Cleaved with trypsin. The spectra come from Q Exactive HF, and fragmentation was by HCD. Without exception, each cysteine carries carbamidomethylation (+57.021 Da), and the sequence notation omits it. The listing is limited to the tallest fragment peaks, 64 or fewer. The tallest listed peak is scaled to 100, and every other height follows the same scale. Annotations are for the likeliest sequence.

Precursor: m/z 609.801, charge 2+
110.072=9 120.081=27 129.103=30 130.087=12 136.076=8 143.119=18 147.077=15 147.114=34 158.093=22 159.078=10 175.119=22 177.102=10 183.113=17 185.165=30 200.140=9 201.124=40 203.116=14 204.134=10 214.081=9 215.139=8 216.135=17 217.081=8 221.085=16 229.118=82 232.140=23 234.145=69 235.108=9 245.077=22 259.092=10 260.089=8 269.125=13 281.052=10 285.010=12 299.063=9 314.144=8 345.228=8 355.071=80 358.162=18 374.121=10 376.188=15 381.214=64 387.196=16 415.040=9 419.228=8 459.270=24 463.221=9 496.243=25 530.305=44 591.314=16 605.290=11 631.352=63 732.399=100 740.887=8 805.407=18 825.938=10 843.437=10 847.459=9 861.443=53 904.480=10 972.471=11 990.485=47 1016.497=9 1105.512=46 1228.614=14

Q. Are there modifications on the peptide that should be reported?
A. Modifications to report: none.

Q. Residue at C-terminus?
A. R = arginine.

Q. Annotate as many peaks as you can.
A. {"y(7)": 732.399, "b(2)": 229.118, "y(6)": 631.352, "y(8)": 861.443, "y(9)": 990.485, "y(10)": 1105.512, "y(5)": 530.305, "a(2)": 201.124, "y(4)": 459.270, "y(2)": 232.140, "int. DE": 245.077, "y(1)-17": 158.093, "y(1)": 175.119, "b(3)": 358.162, "y(9)-18": 972.471, "int. DEE": 374.121, "int. EE": 259.092, "y(8)-18": 843.437, "int. DE-28": 217.081, "y(3)": 345.228}

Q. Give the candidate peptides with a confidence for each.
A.
  LDEETTANIGR | 99%

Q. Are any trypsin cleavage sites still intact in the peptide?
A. No missed sites.

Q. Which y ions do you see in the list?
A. y1, y2, y3, y4, y5, y6, y7, y8, y9 and y10.

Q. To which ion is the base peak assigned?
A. Ion: y(7). m/z: 732.399. Corresponds to the last 7 residues (TTANIGR), charge 1+.

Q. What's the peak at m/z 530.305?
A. Assignment for m/z 530.305: y(5), i.e. the last 5 residues (ANIGR), charge 1+.